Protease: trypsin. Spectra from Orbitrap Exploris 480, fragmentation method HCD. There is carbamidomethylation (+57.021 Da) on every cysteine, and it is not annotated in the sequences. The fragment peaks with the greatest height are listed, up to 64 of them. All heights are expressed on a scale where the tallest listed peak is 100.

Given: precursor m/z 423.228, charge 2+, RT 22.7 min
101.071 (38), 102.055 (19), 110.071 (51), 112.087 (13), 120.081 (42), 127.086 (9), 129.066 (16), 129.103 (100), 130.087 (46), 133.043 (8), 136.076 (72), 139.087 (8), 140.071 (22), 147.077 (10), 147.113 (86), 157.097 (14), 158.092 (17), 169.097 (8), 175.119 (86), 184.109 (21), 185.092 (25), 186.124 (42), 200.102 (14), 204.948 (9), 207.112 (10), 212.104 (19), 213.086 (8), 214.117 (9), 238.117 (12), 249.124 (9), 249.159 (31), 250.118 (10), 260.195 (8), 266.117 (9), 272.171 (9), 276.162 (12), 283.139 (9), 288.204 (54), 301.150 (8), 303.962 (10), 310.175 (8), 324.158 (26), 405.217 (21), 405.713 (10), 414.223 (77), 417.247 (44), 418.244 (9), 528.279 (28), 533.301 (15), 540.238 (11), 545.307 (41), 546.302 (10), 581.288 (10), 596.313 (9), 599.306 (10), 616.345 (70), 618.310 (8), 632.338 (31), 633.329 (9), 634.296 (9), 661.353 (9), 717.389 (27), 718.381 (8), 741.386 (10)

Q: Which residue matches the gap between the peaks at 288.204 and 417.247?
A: Difference 129.043, in line with glutamate (E) (residue mass 129.043).

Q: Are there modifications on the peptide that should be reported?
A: Nope.

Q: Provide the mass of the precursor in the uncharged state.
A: That works out to 844.441 Da: (m/z − 1.00728) × 2.

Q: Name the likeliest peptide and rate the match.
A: QTAQELR
Confidence in the match: confident

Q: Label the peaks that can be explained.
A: 175.119 y(1)+ +R; 288.204 y(2)+ +L; 417.247 y(3)+ +E; 545.307 y(4)+ +Q; 616.345 y(5)+ +A; 717.389 y(6)+ +T; 301.150 b(3)+ +QTA; 158.092 y(1)-NH3+; 528.279 y(4)-NH3+; 212.104 b(2)-H2O+; 213.086 b(2)-NH3+; 283.139 b(3)-H2O+; 540.238 b(5)-H2O+; 101.071 a(1)+; 414.223 p-H2O++; 102.055 Imm-E; 112.087 Imm-R-NH3

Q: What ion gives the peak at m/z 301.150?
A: The signal at m/z 301.150 corresponds to b(3)+, namely the first 3 residues (QTA), charge 1+.

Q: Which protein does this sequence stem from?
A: N-acyl-aliphatic-L-amino acid amidohydrolase (Q2F5U1), residues 331 to 337 (other genes whose proteins hold it: 1).